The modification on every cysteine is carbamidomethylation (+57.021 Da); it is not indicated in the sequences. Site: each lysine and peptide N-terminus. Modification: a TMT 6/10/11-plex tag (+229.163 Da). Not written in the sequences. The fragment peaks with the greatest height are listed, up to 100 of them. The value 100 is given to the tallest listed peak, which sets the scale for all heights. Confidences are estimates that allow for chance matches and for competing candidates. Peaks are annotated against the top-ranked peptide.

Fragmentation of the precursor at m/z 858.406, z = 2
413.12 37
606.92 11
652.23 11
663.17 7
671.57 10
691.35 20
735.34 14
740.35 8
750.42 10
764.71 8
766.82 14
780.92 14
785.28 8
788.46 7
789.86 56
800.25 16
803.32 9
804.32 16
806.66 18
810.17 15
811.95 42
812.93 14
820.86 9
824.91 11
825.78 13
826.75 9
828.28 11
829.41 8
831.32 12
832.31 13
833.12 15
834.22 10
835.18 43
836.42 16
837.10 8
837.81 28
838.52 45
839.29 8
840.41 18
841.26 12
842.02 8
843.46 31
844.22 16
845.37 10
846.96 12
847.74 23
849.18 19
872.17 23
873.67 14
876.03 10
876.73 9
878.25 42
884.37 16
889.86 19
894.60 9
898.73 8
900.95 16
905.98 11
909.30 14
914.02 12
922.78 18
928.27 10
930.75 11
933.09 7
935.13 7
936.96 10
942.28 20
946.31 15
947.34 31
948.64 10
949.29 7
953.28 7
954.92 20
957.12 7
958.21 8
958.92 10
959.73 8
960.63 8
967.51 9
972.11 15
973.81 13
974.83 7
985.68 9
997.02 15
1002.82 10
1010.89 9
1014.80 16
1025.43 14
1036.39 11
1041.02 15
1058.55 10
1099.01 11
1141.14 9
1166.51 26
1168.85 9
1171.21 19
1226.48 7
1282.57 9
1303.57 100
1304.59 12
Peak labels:
y3 413.12
y7 878.25
y8 1025.43
y11 1282.57
b5 691.35
b6 838.52
b9 1166.51
b10 1303.57
b10 13C 1304.59
Rank 1: GFSGIFPACHPCH (strong)
Monoisotopic mass: 1714.7911 Da
Intensity explained: 20%
Bonds covered: 5 of 12
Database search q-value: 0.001
Species: Homo sapiens
Termini: one end was not made by the enzyme

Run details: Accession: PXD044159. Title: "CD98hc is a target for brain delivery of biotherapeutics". The material is from Homo sapiens. Brain capillaries lysed in DDM buffer, sonicated, reduced/alkylated, TCA-precipitated, LysC/trypsin digested, TMT 10-plex labelled, pooled, high-pH reversed-phase fractionated into 8 fractions; LC-MS2/MS3 on Orbitrap Fusion. The peptides result from digestion with trypsin. Instrument: Orbitrap Fusion, CID. Expect fragment mass errors of up to 0.5 m/z.